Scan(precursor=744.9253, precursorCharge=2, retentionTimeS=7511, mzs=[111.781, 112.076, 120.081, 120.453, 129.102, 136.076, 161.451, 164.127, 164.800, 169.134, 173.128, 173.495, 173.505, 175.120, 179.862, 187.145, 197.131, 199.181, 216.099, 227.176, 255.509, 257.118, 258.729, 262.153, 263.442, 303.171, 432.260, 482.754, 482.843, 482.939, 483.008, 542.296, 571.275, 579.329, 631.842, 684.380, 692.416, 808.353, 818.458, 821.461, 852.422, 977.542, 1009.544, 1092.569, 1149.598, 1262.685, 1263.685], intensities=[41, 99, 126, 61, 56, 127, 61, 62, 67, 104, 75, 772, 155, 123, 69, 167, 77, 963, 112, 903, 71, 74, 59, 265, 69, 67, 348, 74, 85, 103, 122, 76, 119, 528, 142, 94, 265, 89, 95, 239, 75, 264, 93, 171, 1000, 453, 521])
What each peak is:
120.081 imm(F)
175.120 y1
199.181 a2
227.176 b2
262.153 y2
432.260 y4
579.329 y5
631.842 y11^2+
692.416 y6
821.461 y7
977.542 y8
1092.569 y9
1149.598 y10
1262.685 y11
1263.685 y11 M+1
Candidate sequences:
1. LIIGDK(+27.99)EIFGISR: 90%
Elemental formula: C68H113N17O20
Intensity explained: 65%
Cleavages seen: 10 of 12
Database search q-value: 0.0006
Taxon: Escherichia coli
Observed mass: 1487.836 Da
Residues the ladder does not order: G10-I11

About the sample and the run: The sample was taken from Homo sapiens. Conditions of this sample: material: immortalized podocytes, streptavidin pulldown; treatment: BioID bait Rac1; genotype: wild type. Protein cleavage by trypsin. Note that the instrument was Orbitrap Fusion.